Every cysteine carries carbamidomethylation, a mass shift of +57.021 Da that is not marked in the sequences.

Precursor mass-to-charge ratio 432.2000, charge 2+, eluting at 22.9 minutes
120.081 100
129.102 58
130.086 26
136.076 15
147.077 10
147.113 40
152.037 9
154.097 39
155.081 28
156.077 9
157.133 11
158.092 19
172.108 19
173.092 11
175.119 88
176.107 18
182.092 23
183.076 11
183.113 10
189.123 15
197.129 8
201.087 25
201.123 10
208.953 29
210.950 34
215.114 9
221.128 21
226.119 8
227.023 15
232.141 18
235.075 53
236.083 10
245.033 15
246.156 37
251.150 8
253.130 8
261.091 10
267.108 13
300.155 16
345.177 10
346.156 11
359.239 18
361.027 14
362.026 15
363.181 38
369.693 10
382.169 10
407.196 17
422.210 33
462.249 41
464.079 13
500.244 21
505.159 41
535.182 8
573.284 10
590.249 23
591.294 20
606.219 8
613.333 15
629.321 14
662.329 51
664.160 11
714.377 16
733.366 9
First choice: MEEVEAR (65%)
Precursor neutral mass: 862.385 Da
Ion assignments: 158.092 = y1-NH3, 175.119 = y1, 246.156 = y2, 261.091 = b2

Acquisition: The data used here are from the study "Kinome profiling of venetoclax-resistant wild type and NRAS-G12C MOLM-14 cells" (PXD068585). Organism: Homo sapiens. The sample: strain: MOLM-14; material: cells; genotype: NRAS G12C; extract: multiplexed kinase inhibitor bead enrichment. The sample was digested using trypsin. Acquisition: HCD on Q Exactive HF.